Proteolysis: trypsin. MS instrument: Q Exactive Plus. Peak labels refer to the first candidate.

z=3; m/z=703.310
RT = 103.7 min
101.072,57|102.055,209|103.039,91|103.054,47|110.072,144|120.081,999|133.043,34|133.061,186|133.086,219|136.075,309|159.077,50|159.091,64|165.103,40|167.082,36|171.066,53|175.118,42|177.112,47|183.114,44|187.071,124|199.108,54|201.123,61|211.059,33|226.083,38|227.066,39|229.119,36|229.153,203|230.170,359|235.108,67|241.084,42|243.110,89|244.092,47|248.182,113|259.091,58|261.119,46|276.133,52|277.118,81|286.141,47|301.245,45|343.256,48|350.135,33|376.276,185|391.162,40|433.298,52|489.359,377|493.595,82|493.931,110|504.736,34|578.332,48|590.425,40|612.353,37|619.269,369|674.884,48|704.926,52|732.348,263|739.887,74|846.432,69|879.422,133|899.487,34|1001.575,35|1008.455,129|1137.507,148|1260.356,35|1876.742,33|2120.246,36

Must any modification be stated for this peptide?
Yes. Mods: a TMT 6/10/11-plex tag on the N-terminus and carbamidomethylation on C2.

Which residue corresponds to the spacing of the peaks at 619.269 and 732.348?
The residue mass of leucine or isoleucine (L/I) is 113.084, which matches the gap of 113.079.

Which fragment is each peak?
133.061	y1+
261.119	y2+
619.269	b3+
732.348	b4+
879.422	b5+
1008.455	b6+
1137.507	b7+
243.110	y2-H2O+
244.092	y2-NH3+
391.162	y3-NH3+
286.141	int EVG
350.135	int GEY
101.072	Imm-Q
102.055	Imm-E
120.081	Imm-F
133.043	Imm-C(cam)
136.075	Imm-Y
230.170	whole tag

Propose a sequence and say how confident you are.
[TMT6plex]-NC[Carbamidomethyl]DLFEEVGEYDFQN
Estimated confidence: 0.99
Other candidates: none found

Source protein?
Albumin (ALB, P35747), residues 414 to 428.

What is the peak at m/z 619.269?
What appears at m/z 619.269 is b3+, namely the first 3 residues (NCD), charge 1+.